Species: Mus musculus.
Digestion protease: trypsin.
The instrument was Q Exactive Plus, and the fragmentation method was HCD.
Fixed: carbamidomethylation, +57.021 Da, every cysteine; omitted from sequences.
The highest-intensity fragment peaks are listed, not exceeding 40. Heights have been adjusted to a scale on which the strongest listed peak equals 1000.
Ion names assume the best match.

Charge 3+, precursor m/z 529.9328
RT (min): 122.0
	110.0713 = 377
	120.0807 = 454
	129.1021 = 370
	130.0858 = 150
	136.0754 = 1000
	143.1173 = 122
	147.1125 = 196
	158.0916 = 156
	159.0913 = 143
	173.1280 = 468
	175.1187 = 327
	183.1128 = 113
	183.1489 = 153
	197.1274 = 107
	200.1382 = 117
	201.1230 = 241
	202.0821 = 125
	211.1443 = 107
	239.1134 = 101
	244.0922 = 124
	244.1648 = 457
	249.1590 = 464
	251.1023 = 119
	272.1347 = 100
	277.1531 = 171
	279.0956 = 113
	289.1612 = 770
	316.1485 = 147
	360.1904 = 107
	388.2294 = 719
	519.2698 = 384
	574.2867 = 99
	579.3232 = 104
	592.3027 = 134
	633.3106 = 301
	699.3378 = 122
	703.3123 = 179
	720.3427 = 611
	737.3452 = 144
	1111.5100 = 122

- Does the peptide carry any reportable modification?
  No, none to report.

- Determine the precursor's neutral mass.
  1586.777 Da, where the mass equals 3 times (m/z − 1.00728).

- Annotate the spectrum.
  175.1187  y1 +R
289.1612  y3 +GG
388.2294  y4 +V
519.2698  y5 +M
633.3106  y6 +N
720.3427  y7 +S
1111.5100  y10 +DYL
277.1531  b2 +LY
592.3027  b5 +TVD
158.0916  y1-NH3
272.1347  y3-NH3
703.3123  y7-NH3
360.1904  b3-H2O
574.2867  b5-H2O
737.3452  b6-H2O
249.1590  a2
173.1280  int TV-CO
183.1128  int TV-H2O
201.1230  int TV
202.0821  int SN
251.1023  int DY-CO
279.0956  int DY
316.1485  int TVD
136.0754  imm Y

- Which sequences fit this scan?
  #1 LYTVDYLSNMVGGR	99%

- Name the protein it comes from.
  Bleomycin hydrolase (Blmh, Q8R016), residues 283 to 296.

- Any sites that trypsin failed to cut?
  No, none.

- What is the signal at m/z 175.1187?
  At m/z 175.1187 the ion is y1, which denotes the last residue (R), charge 1+.

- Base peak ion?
  The ion at m/z 136.0754 is imm Y, corresponding to the immonium ion of tyrosine.